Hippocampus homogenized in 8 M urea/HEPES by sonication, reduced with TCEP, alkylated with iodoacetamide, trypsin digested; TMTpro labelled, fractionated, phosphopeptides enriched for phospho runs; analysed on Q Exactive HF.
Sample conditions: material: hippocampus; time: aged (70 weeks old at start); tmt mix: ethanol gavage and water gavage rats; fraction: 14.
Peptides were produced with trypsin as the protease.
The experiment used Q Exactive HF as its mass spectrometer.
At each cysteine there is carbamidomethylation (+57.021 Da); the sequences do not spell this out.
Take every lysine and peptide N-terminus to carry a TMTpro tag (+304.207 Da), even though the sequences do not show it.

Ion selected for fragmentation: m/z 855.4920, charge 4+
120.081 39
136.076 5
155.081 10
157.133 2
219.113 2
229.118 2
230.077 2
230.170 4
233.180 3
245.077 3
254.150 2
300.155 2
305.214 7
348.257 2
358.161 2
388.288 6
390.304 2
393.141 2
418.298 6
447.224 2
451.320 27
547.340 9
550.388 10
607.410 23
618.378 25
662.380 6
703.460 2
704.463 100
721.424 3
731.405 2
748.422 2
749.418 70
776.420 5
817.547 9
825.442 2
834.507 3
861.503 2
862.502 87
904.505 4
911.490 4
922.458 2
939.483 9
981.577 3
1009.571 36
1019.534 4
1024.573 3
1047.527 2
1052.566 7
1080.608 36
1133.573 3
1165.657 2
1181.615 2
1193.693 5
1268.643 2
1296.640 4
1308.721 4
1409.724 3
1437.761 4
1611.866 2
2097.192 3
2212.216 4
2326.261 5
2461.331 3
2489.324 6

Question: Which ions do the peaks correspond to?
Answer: 451.320 = y1; 550.388 = y2; 607.410 = y3; 704.463 = y4; 817.547 = y5; 418.298 = b1; 547.340 = b2; 618.378 = b3; 749.418 = b4; 862.502 = b5; 1009.571 = b6; 1080.608 = b7; 1193.693 = b8; 1308.721 = b9; 1437.761 = b10; 2097.192 = b13; 2212.216 = b14; 2326.261 = b15; 2489.324 = b16; 731.405 = b4-H2O; 390.304 = a1; 721.424 = a4; 834.507 = a5; 981.577 = a6; 2461.331 = a16; 155.081 = internal-PG; 219.113 = internal-FA; 229.118 = internal-ID; 230.077 = internal-DN; 245.077 = internal-DE; 254.150 = internal-PGV; 300.155 = internal-AID; 358.161 = internal-IDE; 393.141 = internal-DNY; 447.224 = internal-FAID; 662.380 = internal-NKD; 776.420 = internal-NKDN; 825.442 = internal-KDNY; 120.081 = imm(F); 136.076 = imm(Y); 305.214 = intact tag

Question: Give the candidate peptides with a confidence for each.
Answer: LEAMLFAIDEINKDNYLLPGVK, probability 0.99

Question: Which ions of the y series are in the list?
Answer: y1, y2, y3, y4 and y5.

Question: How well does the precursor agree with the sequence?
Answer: The computed m/z is 855.4924; the error is therefore -0.4 ppm.

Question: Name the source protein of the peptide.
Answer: Metabotropic glutamate receptor 3 (Grm3, P31422), residues 69 to 90.

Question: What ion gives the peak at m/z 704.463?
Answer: The m/z 704.463 peak is y4, meaning the last 4 residues (PGVK), charge 1+.